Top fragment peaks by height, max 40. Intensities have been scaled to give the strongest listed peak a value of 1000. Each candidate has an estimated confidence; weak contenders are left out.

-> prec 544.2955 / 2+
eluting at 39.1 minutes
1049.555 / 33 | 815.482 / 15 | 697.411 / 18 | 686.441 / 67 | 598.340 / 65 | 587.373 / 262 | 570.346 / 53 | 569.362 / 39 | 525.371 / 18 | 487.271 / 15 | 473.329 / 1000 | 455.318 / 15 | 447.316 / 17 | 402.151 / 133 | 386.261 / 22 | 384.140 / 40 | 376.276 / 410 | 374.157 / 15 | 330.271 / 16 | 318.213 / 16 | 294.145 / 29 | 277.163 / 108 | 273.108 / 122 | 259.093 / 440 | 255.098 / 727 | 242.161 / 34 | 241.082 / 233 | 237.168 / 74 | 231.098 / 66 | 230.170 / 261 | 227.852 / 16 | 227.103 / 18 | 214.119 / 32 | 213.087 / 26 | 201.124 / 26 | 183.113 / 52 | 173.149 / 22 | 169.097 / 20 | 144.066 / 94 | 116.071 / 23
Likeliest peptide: (ac)-TEEVNPK(tmt) (0.99)
Mods: acetylation on the N-terminus and a TMT 6/10/11-plex tag on K7; Molecular formula: C44[13C]4H79N10[15N]O17; Theoretical neutral mass: 1086.5760 Da; Error: +0.4 ppm; Cleavages seen: 6 of 6; Residues the ladder does not order: none
Interpreted peaks:
1049.555 / 33 [unknown] | 815.482 / 15 [y5] | 697.411 / 18 [unknown] | 686.441 / 67 [y4] | 598.340 / 65 [unknown] | 587.373 / 262 [y3] | 570.346 / 53 [y3-NH3] | 569.362 / 39 [y3-H2O] | 525.371 / 18 [unknown] | 487.271 / 15 [unknown] | 473.329 / 1000 [y2] | 455.318 / 15 [y2-H2O] | 447.316 / 17 [unknown] | 402.151 / 133 [b3] | 386.261 / 22 [unknown] | 384.140 / 40 [b3-H2O] | 376.276 / 410 [y1] | 374.157 / 15 [a3] | 330.271 / 16 [unknown] | 318.213 / 16 [unknown] | 294.145 / 29 [unknown] | 277.163 / 108 [unknown] | 273.108 / 122 [b2] | 259.093 / 440 [internal EE] | 255.098 / 727 [b2-H2O] | 242.161 / 34 [unknown] | 241.082 / 233 [internal EE-H2O] | 237.168 / 74 [unknown] | 231.098 / 66 [internal EE-CO] | 230.170 / 261 [whole tag] | 227.852 / 16 [unknown] | 227.103 / 18 [unknown] | 214.119 / 32 [internal VN] | 213.087 / 26 [unknown] | 201.124 / 26 [unknown] | 183.113 / 52 [unknown] | 173.149 / 22 [unknown] | 169.097 / 20 [unknown] | 144.066 / 94 [b1] | 116.071 / 23 [a1]

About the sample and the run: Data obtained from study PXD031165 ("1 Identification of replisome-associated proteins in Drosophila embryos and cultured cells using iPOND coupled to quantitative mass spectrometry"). Sample from Drosophila melanogaster. Experimental condition: extract: iPOND streptavidin pull-down of EdU-labelled nascent chromatin; multiplexed conditions: EdU pulse and thymidine chase replicates. Proteolysis was carried out with trypsin. Frag. method: HCD.